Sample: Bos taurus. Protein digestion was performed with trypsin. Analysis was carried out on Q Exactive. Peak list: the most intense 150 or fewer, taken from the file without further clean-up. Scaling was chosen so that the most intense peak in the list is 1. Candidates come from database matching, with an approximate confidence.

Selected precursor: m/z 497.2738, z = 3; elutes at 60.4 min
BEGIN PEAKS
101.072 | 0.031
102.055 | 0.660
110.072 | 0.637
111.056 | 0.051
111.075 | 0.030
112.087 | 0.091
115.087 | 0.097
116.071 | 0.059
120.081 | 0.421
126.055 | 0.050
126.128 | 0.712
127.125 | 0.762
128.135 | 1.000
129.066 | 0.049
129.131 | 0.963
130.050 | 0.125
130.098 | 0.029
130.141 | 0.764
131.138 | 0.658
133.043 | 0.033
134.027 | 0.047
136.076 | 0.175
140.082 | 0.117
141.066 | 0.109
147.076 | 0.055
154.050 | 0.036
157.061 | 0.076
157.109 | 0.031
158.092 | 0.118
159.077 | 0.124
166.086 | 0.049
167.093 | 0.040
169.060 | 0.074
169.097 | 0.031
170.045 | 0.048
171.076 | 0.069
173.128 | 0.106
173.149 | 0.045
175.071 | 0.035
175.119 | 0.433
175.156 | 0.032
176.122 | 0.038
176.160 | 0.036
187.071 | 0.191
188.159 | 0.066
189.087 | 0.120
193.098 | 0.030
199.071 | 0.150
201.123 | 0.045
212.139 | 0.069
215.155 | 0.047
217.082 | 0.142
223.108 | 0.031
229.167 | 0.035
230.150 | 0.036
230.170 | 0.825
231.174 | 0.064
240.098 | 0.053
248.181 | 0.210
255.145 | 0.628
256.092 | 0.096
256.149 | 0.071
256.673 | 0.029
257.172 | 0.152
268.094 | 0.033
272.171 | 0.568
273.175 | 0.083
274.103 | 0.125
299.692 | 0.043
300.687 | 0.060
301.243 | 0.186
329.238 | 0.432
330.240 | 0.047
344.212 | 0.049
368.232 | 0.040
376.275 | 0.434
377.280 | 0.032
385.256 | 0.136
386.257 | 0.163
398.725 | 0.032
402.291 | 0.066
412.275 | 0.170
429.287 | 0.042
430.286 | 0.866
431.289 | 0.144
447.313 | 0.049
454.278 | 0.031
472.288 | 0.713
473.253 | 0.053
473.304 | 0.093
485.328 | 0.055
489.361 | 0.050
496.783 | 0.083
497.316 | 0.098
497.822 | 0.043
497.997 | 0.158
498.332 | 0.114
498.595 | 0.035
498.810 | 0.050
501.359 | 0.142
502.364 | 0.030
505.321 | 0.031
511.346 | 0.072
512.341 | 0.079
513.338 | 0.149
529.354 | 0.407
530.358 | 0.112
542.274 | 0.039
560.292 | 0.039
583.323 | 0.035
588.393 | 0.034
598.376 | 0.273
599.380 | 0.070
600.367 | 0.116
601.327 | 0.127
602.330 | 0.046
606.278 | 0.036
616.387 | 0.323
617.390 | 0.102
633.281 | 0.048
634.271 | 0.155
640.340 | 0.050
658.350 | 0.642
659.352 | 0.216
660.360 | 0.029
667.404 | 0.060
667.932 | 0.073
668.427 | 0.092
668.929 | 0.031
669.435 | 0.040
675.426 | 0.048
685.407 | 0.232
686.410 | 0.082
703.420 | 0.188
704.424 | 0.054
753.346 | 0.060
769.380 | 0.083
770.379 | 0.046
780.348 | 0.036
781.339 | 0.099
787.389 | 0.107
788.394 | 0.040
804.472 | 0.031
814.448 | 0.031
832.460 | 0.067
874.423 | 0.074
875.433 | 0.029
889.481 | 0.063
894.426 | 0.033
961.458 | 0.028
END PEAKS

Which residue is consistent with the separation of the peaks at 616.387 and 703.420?
Subtraction gives 87.033, which matches the residue mass of serine (S) (87.032).

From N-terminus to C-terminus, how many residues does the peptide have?
Length: 12 residues.

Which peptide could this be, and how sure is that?
[TMT6plex]-VTVSSEGESLPR (99%)

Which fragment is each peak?
175.119 = y1, 272.171 = y2, 385.256 = y3, 472.288 = y4, 601.327 = y5, 658.350 = y6, 787.389 = y7, 874.423 = y8, 961.458 = y9, 329.238 = b1, 430.286 = b2, 529.354 = b3, 616.387 = b4, 703.420 = b5, 832.460 = b6, 889.481 = b7, 157.109 = y1-H2O, 158.092 = y1-NH3, 255.145 = y2-NH3, 368.232 = y3-NH3, 454.278 = y4-H2O, 583.323 = y5-H2O, 640.340 = y6-H2O, 769.380 = y7-H2O, 412.275 = b2-H2O, 511.346 = b3-H2O, 598.376 = b4-H2O, 685.407 = b5-H2O, 814.448 = b6-H2O, 301.243 = a1, 402.291 = a2, 501.359 = a3, 588.393 = a4, 675.426 = a5, 147.076 = int(SS-CO), 157.061 = int(SS-H2O), 159.077 = int(EG-CO), 169.060 = int(EG-H2O), 173.128 = int(TV-CO), 175.071 = int(SS), 187.071 = int(EG), 189.087 = int(SE-CO), 199.071 = int(SE-H2O), 201.123 = int(TV), 217.082 = int(SE), 256.092 = int(SEG-H2O), 274.103 = int(SEG), 102.055 = immonium E, 112.087 = immonium R-NH3, 230.170 = intact tag, 126.128 = reporter ion, 127.125 = reporter ion, 128.135 = reporter ion, 129.131 = reporter ion, 130.141 = reporter ion, 131.138 = reporter ion, 176.122 = y1 isotope, 231.174 = intact tag isotope, 256.149 = y2-NH3 isotope, 273.175 = y2 isotope, 330.240 = b1 isotope, 431.289 = b2 isotope, 502.364 = a3 isotope, 530.358 = b3 isotope, 599.380 = b4-H2O isotope, 602.330 = y5 isotope, 617.390 = b4 isotope, 659.352 = y6 isotope, 660.360 = y6 2nd isotope, 686.410 = b5-H2O isotope, 704.424 = b5 isotope, 770.379 = y7-H2O isotope, 788.394 = y7 isotope, 875.433 = y8 isotope